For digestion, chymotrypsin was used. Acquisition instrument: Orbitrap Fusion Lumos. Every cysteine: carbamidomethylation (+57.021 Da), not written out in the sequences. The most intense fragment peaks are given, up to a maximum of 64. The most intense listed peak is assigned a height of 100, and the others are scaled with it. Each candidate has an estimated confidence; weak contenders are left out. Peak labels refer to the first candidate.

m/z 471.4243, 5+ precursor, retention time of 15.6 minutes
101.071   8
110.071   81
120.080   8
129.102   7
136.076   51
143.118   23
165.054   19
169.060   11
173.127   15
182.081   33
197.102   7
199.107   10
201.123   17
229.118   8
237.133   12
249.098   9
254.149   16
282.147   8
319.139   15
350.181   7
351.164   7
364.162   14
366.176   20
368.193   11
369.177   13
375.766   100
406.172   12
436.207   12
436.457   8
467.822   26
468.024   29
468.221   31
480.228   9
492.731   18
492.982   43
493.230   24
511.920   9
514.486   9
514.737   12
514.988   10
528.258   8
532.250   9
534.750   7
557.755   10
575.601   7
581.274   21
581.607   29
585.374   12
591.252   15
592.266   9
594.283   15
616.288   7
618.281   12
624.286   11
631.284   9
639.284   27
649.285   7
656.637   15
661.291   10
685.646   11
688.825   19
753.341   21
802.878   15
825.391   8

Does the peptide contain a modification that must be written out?
Nope.

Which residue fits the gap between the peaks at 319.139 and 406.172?
The difference is 87.033, which corresponds to serine (S), residue mass 87.032.

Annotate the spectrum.
182.081: y1, 319.139: y2, 406.172: y3, 591.252: y5, 493.230: y8^2, 557.755: y9^2, 639.284: y10^2, 688.825: y11^2, 753.341: y12^2, 802.878: y13^2, 581.274: y14^3, 624.286: y15^3, 656.637: y16^3, 685.646: y17^3, 169.060: b2-17, 282.147: b3-17, 368.193: b4-18, 369.177: b4-17, 594.283: b6-18, 366.176: b7-18^2, 480.228: b9-18^2, 101.071: a1, 467.822: precursor-18^5, 468.024: precursor-17^5, 173.127: internal-LS-28, 201.123: internal-LS, 229.118: internal-VE, 237.133: internal-HV, 364.162: internal-PEH, 110.071: immonium H, 136.076: immonium Y, 468.221: precursor-17^5 13C, 581.607: y14^3 13C

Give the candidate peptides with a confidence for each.
QGLSPEHVEVYERTHGQSHY, very high, 99%

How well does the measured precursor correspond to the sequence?
The error is -1.4 ppm, given a calculated m/z of 471.4249.

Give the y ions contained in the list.
y1, y2, y3, y5, y8, y9, y10, y11, y12, y13, y14, y15, y16 and y17.